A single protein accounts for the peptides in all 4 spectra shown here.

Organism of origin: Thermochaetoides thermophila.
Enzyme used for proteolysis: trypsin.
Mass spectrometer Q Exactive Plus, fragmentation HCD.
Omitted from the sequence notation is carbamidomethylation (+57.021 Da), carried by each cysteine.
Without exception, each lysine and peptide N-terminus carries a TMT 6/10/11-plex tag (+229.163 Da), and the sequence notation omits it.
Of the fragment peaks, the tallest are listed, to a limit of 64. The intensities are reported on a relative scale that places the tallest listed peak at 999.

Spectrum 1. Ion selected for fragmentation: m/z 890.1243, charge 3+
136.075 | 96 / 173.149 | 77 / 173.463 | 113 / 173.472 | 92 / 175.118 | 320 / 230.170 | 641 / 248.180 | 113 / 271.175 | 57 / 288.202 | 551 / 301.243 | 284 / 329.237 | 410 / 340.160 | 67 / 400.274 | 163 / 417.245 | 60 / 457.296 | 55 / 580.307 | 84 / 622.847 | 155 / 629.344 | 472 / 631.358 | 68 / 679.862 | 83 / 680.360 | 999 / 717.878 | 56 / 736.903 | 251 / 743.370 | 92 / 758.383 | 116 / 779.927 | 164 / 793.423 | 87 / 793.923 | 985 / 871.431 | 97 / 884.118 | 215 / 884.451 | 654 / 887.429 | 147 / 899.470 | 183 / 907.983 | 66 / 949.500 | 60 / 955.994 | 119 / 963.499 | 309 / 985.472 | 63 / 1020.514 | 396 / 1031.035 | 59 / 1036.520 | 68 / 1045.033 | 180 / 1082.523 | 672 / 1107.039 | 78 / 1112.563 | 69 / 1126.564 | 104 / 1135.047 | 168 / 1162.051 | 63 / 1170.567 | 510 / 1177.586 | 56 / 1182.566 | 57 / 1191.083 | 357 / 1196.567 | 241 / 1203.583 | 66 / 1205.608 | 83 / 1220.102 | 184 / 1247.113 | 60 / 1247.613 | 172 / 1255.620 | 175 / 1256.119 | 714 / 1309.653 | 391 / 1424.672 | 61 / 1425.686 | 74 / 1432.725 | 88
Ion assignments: 136.075: imm(Y), 175.118: y1, 230.170: cleaved tag, 271.175: y2-NH3, 288.202: y2, 301.243: a1, 329.237: b1, 340.160: internal PNQ, 400.274: b2, 417.245: y3, 457.296: b3, 580.307: y4, 622.847: b8²⁺, 629.344: b5, 680.360: b9²⁺, 736.903: b10²⁺, 743.370: y5, 758.383: b6, 793.923: b11²⁺, 871.431: y6, 884.118: precursor-H2O³⁺, 884.451: precursor-NH3³⁺, 887.429: b7, 899.470: b13²⁺, 955.994: y13²⁺, 963.499: b14²⁺, 985.472: y7, 1020.514: y14²⁺, 1036.520: b15-NH3²⁺, 1045.033: b15²⁺, 1082.523: y8, 1126.564: b16²⁺, 1135.047: y17²⁺, 1162.051: y18-NH3²⁺, 1170.567: y18²⁺, 1182.566: b17-NH3²⁺, 1191.083: b17²⁺, 1196.567: y9, 1309.653: y10, 1424.672: y11, 1425.686: y11 isotope
Sequence: VAGGDEEKDLNPNQYYEIR, 99%

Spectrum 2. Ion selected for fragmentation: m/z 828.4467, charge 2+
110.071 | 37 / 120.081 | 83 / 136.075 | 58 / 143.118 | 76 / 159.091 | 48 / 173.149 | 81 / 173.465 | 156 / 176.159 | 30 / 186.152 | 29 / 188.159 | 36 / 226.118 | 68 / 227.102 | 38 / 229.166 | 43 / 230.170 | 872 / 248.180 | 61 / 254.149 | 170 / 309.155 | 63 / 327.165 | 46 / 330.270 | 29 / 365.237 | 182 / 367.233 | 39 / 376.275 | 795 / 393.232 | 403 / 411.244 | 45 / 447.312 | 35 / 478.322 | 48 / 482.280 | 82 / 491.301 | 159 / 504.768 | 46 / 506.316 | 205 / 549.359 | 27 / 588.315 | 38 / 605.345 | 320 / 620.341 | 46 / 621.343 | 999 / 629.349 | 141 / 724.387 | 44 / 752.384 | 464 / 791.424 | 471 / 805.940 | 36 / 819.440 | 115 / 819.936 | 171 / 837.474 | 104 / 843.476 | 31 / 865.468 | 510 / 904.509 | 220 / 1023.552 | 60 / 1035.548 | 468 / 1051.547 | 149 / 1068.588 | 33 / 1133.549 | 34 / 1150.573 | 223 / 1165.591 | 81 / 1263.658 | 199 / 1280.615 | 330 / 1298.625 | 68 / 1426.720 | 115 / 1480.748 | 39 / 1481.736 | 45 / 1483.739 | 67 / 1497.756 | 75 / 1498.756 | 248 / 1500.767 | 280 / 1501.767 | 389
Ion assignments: 136.075: imm(Y), 159.091: imm(W), 230.170: cleaved tag, 365.237: a1, 376.275: y1, 393.232: b1, 478.322: a2, 491.301: y2, 506.316: b2, 588.315: y3-NH3, 605.345: y3, 621.343: b3, 724.387: a4, 752.384: b4, 791.424: y4, 819.440: precursor-H2O²⁺, 819.936: precursor-NH3²⁺, 837.474: a5, 865.468: b5, 904.509: y5, 1023.552: a6, 1035.548: y6, 1051.547: b6, 1133.549: y7-NH3, 1150.573: y7, 1165.591: b7, 1263.658: y8, 1280.615: b8
Sequence: YLDMLWNDK, 99%

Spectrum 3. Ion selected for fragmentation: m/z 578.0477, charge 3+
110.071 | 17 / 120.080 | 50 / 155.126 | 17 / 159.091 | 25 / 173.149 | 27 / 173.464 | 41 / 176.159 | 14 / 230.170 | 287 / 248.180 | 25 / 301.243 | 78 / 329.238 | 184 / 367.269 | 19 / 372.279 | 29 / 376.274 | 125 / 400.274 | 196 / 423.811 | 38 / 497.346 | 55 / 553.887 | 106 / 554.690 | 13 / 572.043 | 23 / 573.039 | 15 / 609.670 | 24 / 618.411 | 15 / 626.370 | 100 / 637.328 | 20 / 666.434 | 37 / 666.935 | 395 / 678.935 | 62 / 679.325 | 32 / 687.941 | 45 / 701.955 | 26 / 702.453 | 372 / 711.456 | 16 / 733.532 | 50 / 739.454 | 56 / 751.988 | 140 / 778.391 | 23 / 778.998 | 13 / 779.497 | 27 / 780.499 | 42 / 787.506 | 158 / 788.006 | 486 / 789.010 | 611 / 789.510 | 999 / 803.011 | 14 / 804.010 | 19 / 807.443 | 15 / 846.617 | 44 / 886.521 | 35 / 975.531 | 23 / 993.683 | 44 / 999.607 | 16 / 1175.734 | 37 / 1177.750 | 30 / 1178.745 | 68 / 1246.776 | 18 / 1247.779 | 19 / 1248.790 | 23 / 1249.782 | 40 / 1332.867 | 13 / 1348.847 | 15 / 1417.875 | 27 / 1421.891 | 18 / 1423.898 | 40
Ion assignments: 120.080: imm(F), 230.170: cleaved tag, 301.243: a1, 329.238: b1, 367.269: y2²⁺, 372.279: a2, 376.274: y1, 400.274: b2, 423.811: y3²⁺, 497.346: y4²⁺, 553.887: y5²⁺, 572.043: precursor-H2O³⁺, 618.411: y6²⁺, 626.370: b4, 666.935: y7²⁺, 678.935: b8²⁺, 702.453: y8²⁺, 711.456: a5, 733.532: y2, 739.454: b5, 846.617: y3, 886.521: b6, 993.683: y4, 999.607: b7, 1332.867: y7
Sequence: VAPELFLKK, 99%
Likely interfering peptide: GYGGDVWFPQPAPADHVLR, charge 4, m/z 578.55; its peaks: 679.325: b5, 778.391: b6, 807.443: y7, 975.531: y9

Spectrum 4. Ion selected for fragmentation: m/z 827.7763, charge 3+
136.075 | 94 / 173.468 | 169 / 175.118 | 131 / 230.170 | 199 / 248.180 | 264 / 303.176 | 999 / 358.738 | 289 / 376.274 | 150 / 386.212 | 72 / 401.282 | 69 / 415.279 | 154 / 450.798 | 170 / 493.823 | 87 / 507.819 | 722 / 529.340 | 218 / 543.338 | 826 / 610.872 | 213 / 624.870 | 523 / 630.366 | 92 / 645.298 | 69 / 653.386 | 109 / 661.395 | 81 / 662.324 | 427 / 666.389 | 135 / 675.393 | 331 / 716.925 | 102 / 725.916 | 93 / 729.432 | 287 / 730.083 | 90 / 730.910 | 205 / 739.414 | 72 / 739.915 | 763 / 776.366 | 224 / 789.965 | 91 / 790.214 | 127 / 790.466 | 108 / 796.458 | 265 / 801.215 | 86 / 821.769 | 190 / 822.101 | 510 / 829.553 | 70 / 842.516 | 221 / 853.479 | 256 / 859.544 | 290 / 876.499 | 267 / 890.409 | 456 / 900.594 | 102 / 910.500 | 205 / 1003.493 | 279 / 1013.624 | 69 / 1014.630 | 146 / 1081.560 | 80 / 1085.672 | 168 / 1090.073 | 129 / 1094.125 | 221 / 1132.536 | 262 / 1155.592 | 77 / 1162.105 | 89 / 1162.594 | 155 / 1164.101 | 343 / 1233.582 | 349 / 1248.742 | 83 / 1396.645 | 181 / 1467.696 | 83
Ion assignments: 136.075: imm(Y), 175.118: y1, 230.170: cleaved tag, 303.176: y2, 358.738: b2²⁺, 415.279: b3²⁺, 450.798: b4²⁺, 507.819: b5²⁺, 543.338: b6²⁺, 624.870: b7²⁺, 645.298: y5-NH3, 662.324: y5, 666.389: b8-H2O²⁺, 675.393: b8²⁺, 730.910: b9-H2O²⁺, 739.915: b9²⁺, 776.366: y6, 796.458: b10²⁺, 821.769: precursor-H2O³⁺, 822.101: precursor-NH3³⁺, 829.553: b3, 853.479: b11²⁺, 890.409: y7, 900.594: b4, 910.500: b12²⁺, 1003.493: y8, 1014.630: b5, 1081.560: b15-NH3²⁺, 1085.672: b6, 1090.073: b15²⁺, 1132.536: y9, 1233.582: y10, 1248.742: b7, 1396.645: y11, 1467.696: y12
Sequence: KEIANAYTELNNPFDQR, 99%

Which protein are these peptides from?
Probable lysine--tRNA ligase, cytoplasmic (CTHT_0044380, G0S934, Chaetomium thermophilum).

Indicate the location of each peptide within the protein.
VAGGDEEKDLNPNQYYEIR (75-93), YLDMLWNDK (250-258), VAPELFLKK (317-325), KEIANAYTELNNPFDQR (510-526).

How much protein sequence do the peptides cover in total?
A total of 54 of 656 residues (8%).